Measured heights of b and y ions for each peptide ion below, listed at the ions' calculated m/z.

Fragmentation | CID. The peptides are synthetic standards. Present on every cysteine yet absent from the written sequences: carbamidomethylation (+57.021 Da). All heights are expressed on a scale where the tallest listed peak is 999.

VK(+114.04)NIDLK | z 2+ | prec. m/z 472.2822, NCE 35
147.113; 70 [y1+] / 260.197; 869 [y2+]
285.174; 20 [b4++] / 342.214; 110 [b2+]
342.687; 20 [b5++] / 375.224; 80 [y3+]
399.229; 20 [b6++] / 422.748; 90 [y6++]
456.257; 70 [b3+] / 488.308; 40 [y4+]
569.341; 60 [b4+] / 602.351; 340 [y5+]
684.367; 999 [b5+] / 797.452; 140 [b6+]
844.489; 40 [y6+]

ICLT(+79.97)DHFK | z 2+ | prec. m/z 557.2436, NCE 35
274.122; 729 [b2+] / 294.181; 200 [y2+]
364.144; 20 [y5++] / 387.206; 160 [b3+]
410.657; 40 [b6++] / 420.686; 50 [y6++]
431.240; 270 [y3+] / 484.191; 20 [b7++]
500.702; 879 [y7++] / 546.267; 240 [y4+]
683.247; 180 [b5+] / 727.281; 340 [y5+]
820.306; 160 [b6+] / 840.365; 999 [y6+]
967.374; 170 [b7+] / 1000.396; 100 [y7+]

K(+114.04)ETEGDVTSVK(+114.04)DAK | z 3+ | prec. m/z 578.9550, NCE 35
186.598; 10 [b2++] / 218.150; 90 [y2+]
301.643; 20 [b4++] / 330.153; 20 [b5++]
333.177; 50 [y3+] / 337.695; 10 [y5++]
372.188; 30 [b2+] / 381.211; 60 [y6++]
387.667; 30 [b6++] / 431.735; 110 [y7++]
437.201; 60 [b7++] / 473.235; 40 [b3+]
481.269; 80 [y8++] / 487.725; 110 [b8++]
531.241; 30 [b9++] / 567.293; 999 [y10++]
602.278; 20 [b4+] / 659.299; 40 [b5+]
674.383; 90 [y5+] / 682.339; 40 [y12++]
701.844; 70 [b11++] / 759.358; 270 [b12++]
761.415; 260 [y6+] / 774.326; 190 [b6+]
794.876; 40 [b13++] / 862.463; 140 [y7+]
873.395; 100 [b7+] / 974.443; 40 [b8+]
1160.543; 20 [b10+]

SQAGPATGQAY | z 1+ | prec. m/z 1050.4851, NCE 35
344.156; 10 [b4+] / 381.177; 10 [y3+]
438.198; 20 [y4+] / 512.246; 180 [b6+]
539.246; 150 [y5+] / 610.283; 10 [y6+]
613.294; 180 [b7+] / 670.315; 110 [b8+]
707.336; 729 [y7+] / 764.357; 999 [y8+]
798.374; 430 [b9+] / 835.394; 919 [y9+]
869.411; 919 [b10+] / 963.453; 10 [y10+]

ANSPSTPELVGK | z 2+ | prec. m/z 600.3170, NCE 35
186.087; 107 [b2+] / 204.134; 178 [y2+]
273.119; 196 [b3+] / 303.203; 71 [y3+]
416.287; 36 [y4+] / 464.261; 446 [y9++]
507.777; 999 [y10++] / 558.252; 71 [b6+]
564.798; 54 [y11++] / 642.382; 392 [y6+]
743.430; 107 [y7+] / 830.462; 107 [y8+]
897.431; 36 [b9+] / 927.515; 928 [y9+]
996.500; 339 [b10+] / 1014.547; 285 [y10+]

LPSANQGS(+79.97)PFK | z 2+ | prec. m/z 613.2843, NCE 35
211.144; 90 [b2+] / 294.181; 30 [y2+]
369.213; 40 [b4+] / 372.160; 20 [y6++]
391.234; 260 [y3+] / 429.181; 10 [y7++]
483.256; 30 [b5+] / 508.216; 210 [y9++]
556.742; 999 [y10++] / 558.232; 20 [y4+]
668.336; 20 [b7+] / 835.335; 70 [b8+]
857.355; 170 [y7+] / 932.387; 10 [b9+]
1015.424; 110 [y9+] / 1079.456; 40 [b10+]
1112.477; 10 [y10+]

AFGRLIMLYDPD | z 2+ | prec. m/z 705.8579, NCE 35
231.098; 420 [y2+] / 346.124; 400 [y3+]
432.235; 20 [b4+] / 451.768; 20 [b8++]
509.188; 150 [y4+] / 533.299; 30 [b9++]
545.319; 100 [b5+] / 568.294; 20 [y9++]
590.813; 60 [b10++] / 596.805; 90 [y10++]
622.272; 200 [y5+] / 639.339; 90 [b11++]
658.404; 350 [b6+] / 670.339; 40 [y11++]
753.312; 250 [y6+] / 789.444; 330 [b7+]
866.396; 20 [y7+] / 902.528; 529 [b8+]
979.480; 10 [y8+] / 1065.591; 899 [b9+]
1180.618; 999 [b10+] / 1192.603; 30 [y10+]

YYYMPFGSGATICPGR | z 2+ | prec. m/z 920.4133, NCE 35
327.134; 80 [b2+] / 329.193; 70 [y3+]
416.211; 20 [y8++] / 459.727; 20 [y9++]
489.224; 210 [y4+] / 490.197; 320 [b3+]
602.308; 40 [y5+] / 610.298; 170 [y12++]
621.238; 60 [b4+] / 675.818; 110 [y13++]
703.356; 90 [y6+] / 718.291; 10 [b5+]
757.350; 90 [y14++] / 774.393; 50 [y7+]
831.414; 110 [y8+] / 838.882; 40 [y15++]
865.359; 70 [b6+] / 975.468; 80 [y10+]
1009.412; 70 [b8+] / 1066.434; 20 [b9+]
1122.536; 30 [y11+] / 1137.471; 50 [b10+]
1219.589; 999 [y12+] / 1238.519; 20 [b11+]
1350.629; 100 [y13+] / 1351.603; 140 [b12+]
1511.633; 70 [b13+] / 1513.693; 30 [y14+]
1665.708; 20 [b15+]

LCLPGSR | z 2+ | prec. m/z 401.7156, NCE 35
274.122; 609 [b2+] / 319.172; 20 [y3+]
345.174; 70 [y6++] / 387.206; 470 [b3+]
416.225; 899 [y4+] / 529.309; 999 [y5+]
689.340; 70 [y6+]